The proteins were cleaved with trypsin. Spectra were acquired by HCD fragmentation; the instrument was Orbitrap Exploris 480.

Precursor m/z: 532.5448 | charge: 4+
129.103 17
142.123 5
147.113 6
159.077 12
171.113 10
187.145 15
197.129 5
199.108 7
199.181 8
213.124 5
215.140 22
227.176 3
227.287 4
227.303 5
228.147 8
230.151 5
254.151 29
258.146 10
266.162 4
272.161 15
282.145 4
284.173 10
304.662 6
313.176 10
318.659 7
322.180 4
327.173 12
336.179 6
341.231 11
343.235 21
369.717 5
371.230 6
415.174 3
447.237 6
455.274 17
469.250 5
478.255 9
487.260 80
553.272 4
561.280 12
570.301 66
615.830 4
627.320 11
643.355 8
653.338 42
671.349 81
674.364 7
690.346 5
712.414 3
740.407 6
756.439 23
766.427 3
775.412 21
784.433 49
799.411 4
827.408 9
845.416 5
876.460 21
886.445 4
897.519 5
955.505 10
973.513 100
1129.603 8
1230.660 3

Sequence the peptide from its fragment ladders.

With m/z 532.5448 and charge 4+, the precursor has a neutral mass of 2126.150 Da.

From a start of water plus a proton (19.018), the y ions read from the C-terminal end:
y1 147.113: +128.095 = K
y2 284.173: +137.060 = H
y3 447.237: +163.064 = Y
y4 561.280: +114.043 = N
y5 674.364: +113.084 = L/I
y6 775.412: +101.048 = T
y7 876.460: +101.048 = T
y8 973.513: +97.053 = P
y? 1129.603: +156.090 = a gap that fits R, or G + V (order open)
y? 1230.660: +101.057 = T
Delta mass, final y ion to intact peptide (MH+): 896.50 = an unread stretch

b ladder, starting at 1.007 for a proton, read from the N-terminus:
b2 228.147: +227.140 = a gap that fits A + R, or L/I + N, or Q + V (order open)
b3 341.231: +113.084 = L/I
b4 455.274: +114.043 = N
b5 570.301: +115.027 = D
b6 671.349: +101.048 = T
b7 784.433: +113.084 = L/I
b8 897.519: +113.086 = L/I

These steps get as far as <227.140>LNDTLLT<156.090>PTTLNYHK, leaving the gaps open. L = Leu or Ile.

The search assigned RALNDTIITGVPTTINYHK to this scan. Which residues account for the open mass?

RA accounts for the 227.140 gap (calc. 227.138).
GV accounts for the 156.090 gap (calc. 156.090).
Total: 2126.148 Da calculated, 2126.150 Da from the precursor.

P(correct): 0.99
Fragment annotation:
  129.103 y1-H2O
  147.113 y1
  159.077 internal TG
  171.113 internal PT-CO
  187.145 internal TI-CO
  197.129 internal VP
  199.108 internal PT
  199.181 internal II-CO
  215.140 internal TI
  227.176 internal II
  228.147 b2
  254.151 internal GVP
  258.146 internal TGV
  266.162 y2-H2O
  272.161 internal ITG
  284.173 y2
  327.173 b6-H2O++
  336.179 b6++
  341.231 b3
  371.230 internal ITGV
  415.174 internal NYH
  447.237 y3
  455.274 b4
  478.255 y8-H2O++
  487.260 y8++
  553.272 b5-NH3
  561.280 y4
  570.301 b5
  615.830 y11++
  643.355 a6
  653.338 b6-H2O
  671.349 b6
  674.364 y5
  690.346 internal PTTINY
  756.439 a7
  766.427 b7-H2O
  775.412 y6
  784.433 b7
  876.460 y7
  897.519 b8
  955.505 y8-H2O
  973.513 y8
  1129.603 y10
  1230.660 y11